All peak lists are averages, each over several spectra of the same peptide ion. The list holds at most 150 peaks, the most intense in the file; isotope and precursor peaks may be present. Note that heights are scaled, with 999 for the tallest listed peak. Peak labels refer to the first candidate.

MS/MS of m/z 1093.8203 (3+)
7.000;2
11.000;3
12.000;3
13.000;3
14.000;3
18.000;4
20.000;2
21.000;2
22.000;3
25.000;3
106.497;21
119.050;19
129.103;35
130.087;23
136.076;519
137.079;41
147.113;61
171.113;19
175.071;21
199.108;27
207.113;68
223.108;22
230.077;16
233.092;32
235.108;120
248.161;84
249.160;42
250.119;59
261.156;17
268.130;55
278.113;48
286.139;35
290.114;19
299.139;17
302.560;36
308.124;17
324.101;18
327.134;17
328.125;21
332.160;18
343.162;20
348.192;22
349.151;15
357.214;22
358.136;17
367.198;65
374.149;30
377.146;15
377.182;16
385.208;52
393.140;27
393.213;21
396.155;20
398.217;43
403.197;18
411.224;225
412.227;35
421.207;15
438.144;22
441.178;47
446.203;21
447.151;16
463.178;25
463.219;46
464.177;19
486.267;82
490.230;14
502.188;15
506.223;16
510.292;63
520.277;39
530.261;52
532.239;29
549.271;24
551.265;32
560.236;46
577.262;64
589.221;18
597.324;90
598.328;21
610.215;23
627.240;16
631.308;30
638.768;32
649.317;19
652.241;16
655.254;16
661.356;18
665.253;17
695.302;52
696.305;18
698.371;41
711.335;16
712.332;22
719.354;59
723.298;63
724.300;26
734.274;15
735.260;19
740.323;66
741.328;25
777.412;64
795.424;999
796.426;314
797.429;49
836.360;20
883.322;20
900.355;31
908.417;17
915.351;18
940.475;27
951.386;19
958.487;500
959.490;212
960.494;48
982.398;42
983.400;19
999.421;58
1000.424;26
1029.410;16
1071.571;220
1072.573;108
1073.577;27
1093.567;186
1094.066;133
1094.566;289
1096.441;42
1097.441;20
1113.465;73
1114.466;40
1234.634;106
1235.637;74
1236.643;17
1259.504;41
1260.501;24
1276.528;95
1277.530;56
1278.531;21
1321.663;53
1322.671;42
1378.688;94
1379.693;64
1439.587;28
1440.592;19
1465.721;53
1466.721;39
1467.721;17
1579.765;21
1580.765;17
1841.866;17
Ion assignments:
| m/z | ion |
|---|---|
| 129.103 | y1-H2O |
| 130.087 | y1-NH3 |
| 136.076 | imm Y |
| 137.079 | imm Y M+1 |
| 147.113 | y1 |
| 171.113 | PT-CO internal |
| 175.071 | SS internal |
| 199.108 | PT internal |
| 207.113 | a2 |
| 230.077 | DN internal |
| 235.108 | b2 |
| 248.161 | y2 |
| 250.119 | NY-CO internal |
| 268.130 | PTS-H2O internal |
| 278.113 | NY internal |
| 286.139 | PTS internal |
| 290.114 | GSY-H2O internal |
| 299.139 | YY-CO internal |
| 308.124 | GSY internal |
| 324.101 | YC(cam) internal |
| 327.134 | YY internal |
| 343.162 | LDN internal |
| 348.192 | b3 |
| 374.149 | C(cam)VN internal |
| 377.182 | VNY internal |
| 385.208 | PTSV internal |
| 393.140 | DNY internal |
| 393.213 | y3-H2O |
| 398.217 | y7(2+) |
| 411.224 | y3 |
| 412.227 | y3 M+1 |
| 421.207 | GSYL internal |
| 438.144 | NYC(cam) internal |
| 441.178 | NYY internal |
| 463.219 | b4 |
| 506.223 | LDNY internal |
| 510.292 | y4 |
| 549.271 | a5 |
| 560.236 | b5-NH3 |
| 577.262 | b5 |
| 597.324 | y5 |
| 598.328 | y5 M+1 |
| 649.317 | PTSVYT internal |
| 698.371 | y6 |
| 712.332 | a6 |
| 723.298 | b6-NH3 |
| 724.300 | b6-NH3 M+1 |
| 740.323 | b6 |
| 741.328 | b6 M+1 |
| 777.412 | y7-H2O |
| 795.424 | y7 |
| 796.426 | y7 M+1 |
| 797.429 | y7 M+2 |
| 883.322 | b7-NH3 |
| 900.355 | b7 |
| 940.475 | y8-H2O |
| 958.487 | y8 |
| 959.490 | y8 M+1 |
| 960.494 | y8 M+2 |
| 982.398 | b8-NH3 |
| 983.400 | b8-NH3 M+1 |
| 999.421 | b8 |
| 1000.424 | b8 M+1 |
| 1071.571 | y9 |
| 1072.573 | y9 M+1 |
| 1073.577 | y9 M+2 |
| 1096.441 | b9-NH3 |
| 1097.441 | b9-NH3 M+1 |
| 1113.465 | b9 |
| 1114.466 | b9 M+1 |
| 1234.634 | y10 |
| 1235.637 | y10 M+1 |
| 1236.643 | y10 M+2 |
| 1259.504 | b10-NH3 |
| 1260.501 | b10-NH3 M+1 |
| 1276.528 | b10 |
| 1277.530 | b10 M+1 |
| 1278.531 | b10 M+2 |
| 1321.663 | y11 |
| 1322.671 | y11 M+1 |
| 1378.688 | y12 |
| 1379.693 | y12 M+1 |
| 1439.587 | b11 |
| 1440.592 | b11 M+1 |
| 1465.721 | y13 |
| 1466.721 | y13 M+1 |
| 1467.721 | y13 M+2 |
| 1579.765 | y14 |
| 1580.765 | y14 M+1 |
Putative peptide: YALDNYC(cam)VNYYSSSNSGSYLYPTSVYTK
Probability correct: 0.99
PTMs: carbamidomethylation on C7 | Elemental formula: C148H207N33O50S | Calculated monoisotopic mass: 3278.4390 Da | Intensity explained: 77% | Backbone bonds with an ion: 24 of 27 | Order not fixed by the main ion series: Y1-A2

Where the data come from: The sample was obtained from Escherichia coli. Peptides were fragmented with HCD.